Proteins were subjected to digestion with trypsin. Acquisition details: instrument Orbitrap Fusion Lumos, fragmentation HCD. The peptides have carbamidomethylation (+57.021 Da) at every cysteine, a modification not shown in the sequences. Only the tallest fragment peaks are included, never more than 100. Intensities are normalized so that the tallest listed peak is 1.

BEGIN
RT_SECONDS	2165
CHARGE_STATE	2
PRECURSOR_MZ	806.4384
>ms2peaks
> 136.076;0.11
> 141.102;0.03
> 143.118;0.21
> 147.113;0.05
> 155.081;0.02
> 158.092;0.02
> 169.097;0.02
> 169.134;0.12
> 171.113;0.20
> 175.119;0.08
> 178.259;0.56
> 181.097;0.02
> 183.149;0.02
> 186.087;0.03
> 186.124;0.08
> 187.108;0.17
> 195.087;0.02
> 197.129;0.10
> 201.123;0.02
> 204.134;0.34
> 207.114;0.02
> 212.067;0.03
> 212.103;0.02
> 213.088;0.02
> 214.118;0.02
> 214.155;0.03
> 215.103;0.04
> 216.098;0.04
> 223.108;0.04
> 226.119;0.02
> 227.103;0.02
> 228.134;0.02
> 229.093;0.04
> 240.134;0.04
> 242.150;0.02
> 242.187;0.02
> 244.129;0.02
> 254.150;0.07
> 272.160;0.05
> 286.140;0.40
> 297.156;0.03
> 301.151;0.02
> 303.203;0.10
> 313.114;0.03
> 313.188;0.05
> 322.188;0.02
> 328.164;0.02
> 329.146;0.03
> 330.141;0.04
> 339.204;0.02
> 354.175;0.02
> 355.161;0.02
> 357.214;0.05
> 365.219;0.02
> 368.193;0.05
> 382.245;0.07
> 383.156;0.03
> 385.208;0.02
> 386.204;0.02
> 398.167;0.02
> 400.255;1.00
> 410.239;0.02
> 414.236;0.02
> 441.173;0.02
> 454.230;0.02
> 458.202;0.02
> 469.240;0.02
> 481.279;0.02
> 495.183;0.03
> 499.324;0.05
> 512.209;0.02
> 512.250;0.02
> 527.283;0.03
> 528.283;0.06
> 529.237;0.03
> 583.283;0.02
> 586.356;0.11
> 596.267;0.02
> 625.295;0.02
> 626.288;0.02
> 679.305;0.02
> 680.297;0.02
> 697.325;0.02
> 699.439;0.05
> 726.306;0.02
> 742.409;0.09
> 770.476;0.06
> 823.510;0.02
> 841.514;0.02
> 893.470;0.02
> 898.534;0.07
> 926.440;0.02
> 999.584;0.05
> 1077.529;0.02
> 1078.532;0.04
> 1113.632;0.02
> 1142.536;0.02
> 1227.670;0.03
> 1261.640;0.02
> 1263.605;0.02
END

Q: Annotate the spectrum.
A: a2+ at 143.12; y1+ at 147.11; int. VP-CO at 169.13; b2+ at 171.11; y2-H2O+ at 186.12; y2-NH3+ at 187.11; int. VP at 197.13; int. IS at 201.12; y2+ at 204.13; int. VN at 214.12; int. DV at 215.10; int. NT at 216.10; int. NN at 229.09; int. PVG at 254.15; int. AIS at 272.16; b3+ at 286.14; int. TGAA at 301.15; y3+ at 303.20; int. GAAI at 313.19; int. VNN at 328.16; int. DVN at 329.15; int. NNT at 330.14; a4+ at 357.21; y4-H2O+ at 382.25; b4+ at 385.21; y4+ at 400.26; y5+ at 499.32; y6+ at 586.36; b6-NH3+ at 596.27; y7+ at 699.44; y8+ at 770.48; y9-H2O+ at 823.51; y9+ at 841.51; y10+ at 898.53; y11+ at 999.58; y12+ at 1113.63; y13+ at 1227.67

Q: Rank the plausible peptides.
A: GLDVNNTGAAISVPVGK
Match probability: 99%

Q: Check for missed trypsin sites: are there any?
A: No missed cleavages.